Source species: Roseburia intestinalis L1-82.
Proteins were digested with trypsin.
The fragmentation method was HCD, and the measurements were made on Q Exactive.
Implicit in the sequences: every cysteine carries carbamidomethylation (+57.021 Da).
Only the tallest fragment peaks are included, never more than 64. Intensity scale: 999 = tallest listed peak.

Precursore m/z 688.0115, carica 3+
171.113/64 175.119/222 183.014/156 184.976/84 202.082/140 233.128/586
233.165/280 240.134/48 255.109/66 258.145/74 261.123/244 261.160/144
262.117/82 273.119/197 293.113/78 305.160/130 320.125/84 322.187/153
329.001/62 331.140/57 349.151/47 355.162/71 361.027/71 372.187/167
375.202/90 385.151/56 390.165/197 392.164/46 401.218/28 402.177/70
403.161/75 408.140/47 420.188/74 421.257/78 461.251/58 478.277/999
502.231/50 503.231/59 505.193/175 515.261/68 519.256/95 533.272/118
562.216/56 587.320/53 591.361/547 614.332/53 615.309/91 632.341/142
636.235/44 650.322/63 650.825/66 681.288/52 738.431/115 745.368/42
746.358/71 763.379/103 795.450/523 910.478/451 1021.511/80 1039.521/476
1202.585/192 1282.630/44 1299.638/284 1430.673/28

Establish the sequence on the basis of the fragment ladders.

The neutral mass calculated from the precursor m/z 688.0115 and charge 3+ is 2061.013 Da.

y series | from C-terminus | start H2O + H+ (19.018):
y1 175.119: +156.101 = R
y2 322.187: +147.068 = F
y3 421.257: +99.070 = V
y4 478.277: +57.020 = G
y5 591.361: +113.084 = L/I
y6 738.431: +147.070 = F
y7 795.450: +57.019 = G
y8 910.478: +115.028 = D
y9 1039.521: +129.043 = E
y10 1202.585: +163.064 = Y
y11 1299.638: +97.053 = P
y12 1430.673: +131.035 = M
Subtracting the last y ion from MH+: 631.35 = a stretch that the mass alone does not identify

b-ion ladder, read starting at the N-terminus, from a single proton (1.007):
b2 261.160: +260.153 = a gap that fits F + L/I (order open)
b3 375.202: +114.042 = N
b5 533.272: +158.070 = a gap that fits A + S, or G + T (order open)
b6 632.341: +99.069 = V
b7 763.379: +131.038 = M

So far the sequence reads [260.153]N[158.070]VMPYEDGFLGVFR, with masses in place of the unread parts. Mass does not tell L from I, so L stands for either.

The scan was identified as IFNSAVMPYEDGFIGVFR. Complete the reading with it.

The gap of 260.153 is IF, calculated 260.152.
The gap of 158.070 is SA, calculated 158.069.
The whole peptide comes to 2061.003 Da, against 2061.013 measured.

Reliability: high
What each peak is: int(AV) at 171.113, y1 at 175.119, int(NS) at 202.082, int(PY-CO) at 233.128, a2 at 233.165, int(SAV-H2O) at 240.134, int(NSA-H2O) at 255.109, int(SAV) at 258.145, int(PY) at 261.123, b2 at 261.160, int(FN) at 262.117, int(NSA) at 273.119, int(YE) at 293.113, y2-NH3 at 305.160, int(DGF) at 320.125, y2 at 322.187, int(FNS-H2O) at 331.140, int(FNS) at 349.151, int(NSAV) at 372.187, b3 at 375.202, int(PYE) at 390.165, int(MPY) at 392.164, int(YED) at 408.140, int(FNSA) at 420.188, y3 at 421.257, y4-NH3 at 461.251, y4 at 478.277, int(PYED) at 505.193, b5-H2O at 515.261, b5 at 533.272, int(PYEDG) at 562.216, y5 at 591.361, b6-H2O at 614.332, b6-NH3 at 615.309, b6 at 632.341, y11++ at 650.322, y11++ isotope at 650.825, y6 at 738.431, b7-H2O at 745.368, b7-NH3 at 746.358, b7 at 763.379, y7 at 795.450, y8 at 910.478, y9-H2O at 1021.511, y9 at 1039.521, y10 at 1202.585, y11 at 1299.638, y12 at 1430.673